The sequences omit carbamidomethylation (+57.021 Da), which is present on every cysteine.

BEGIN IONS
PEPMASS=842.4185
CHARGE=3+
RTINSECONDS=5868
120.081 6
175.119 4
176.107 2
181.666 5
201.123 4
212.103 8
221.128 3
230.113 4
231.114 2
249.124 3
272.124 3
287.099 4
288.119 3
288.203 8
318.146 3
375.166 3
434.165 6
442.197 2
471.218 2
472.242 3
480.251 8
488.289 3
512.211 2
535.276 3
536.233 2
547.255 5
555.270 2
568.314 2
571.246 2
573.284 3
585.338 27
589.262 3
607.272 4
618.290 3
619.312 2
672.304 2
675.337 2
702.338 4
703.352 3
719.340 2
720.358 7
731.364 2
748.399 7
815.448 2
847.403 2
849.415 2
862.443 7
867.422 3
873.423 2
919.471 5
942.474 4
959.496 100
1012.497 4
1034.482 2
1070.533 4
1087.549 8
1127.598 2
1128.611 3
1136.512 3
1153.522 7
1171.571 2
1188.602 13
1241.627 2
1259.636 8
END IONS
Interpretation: FTSEAALFGNDLATQPNYPAEIR
Reliability: almost certain
Formula: C113H169N29O37
Calculated monoisotopic mass: 2524.2234 Da
Error: +4.1 ppm
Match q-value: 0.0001
From protein: 2-oxoglutarate oxidoreductase subunit KorA (korA, O53182)
Protein positions: 48-70
Species: Mycobacterium tuberculosis
Observed mass: 2524.234 Da
Residues the ladder does not order: F1-T2, S3-A5, G9-D11, A20-E21
Peak annotations:
959.496 → y8
585.338 → y5
1188.602 → y10
212.103 → internal-PN
288.203 → y2
1087.549 → y9
480.251 → y8(2+)
1259.636 → y11
748.399 → y6
720.358 → b7
1153.522 → b11
862.443 → y7
120.081 → immonium F
434.165 → internal-FGND
942.474 → y8-NH3
702.338 → b7-H2O
287.099 → internal-GND
1070.533 → y9-NH3
230.113 → internal-TQ
607.272 → b6
175.119 → y1
535.276 → y9-H2O(2+)
249.124 → b2
288.119 → internal-SEA
221.128 → a2
867.422 → b8
488.289 → y4
318.146 → b3-H2O
375.166 → internal-PNY
589.262 → b6-H2O
272.124 → internal-EAA
849.415 → b8-H2O
1171.571 → y10-NH3
672.304 → internal-PNYPAE
536.233 → b5
731.364 → y6-NH3
1241.627 → y11-H2O
568.314 → y5-NH3
231.114 → b2-H2O

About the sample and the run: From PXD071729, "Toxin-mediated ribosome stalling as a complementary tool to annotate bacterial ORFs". Species sampled: Mycobacterium tuberculosis H37Rv. The sample was digested using trypsin. The instrument in this experiment was Orbitrap Eclipse.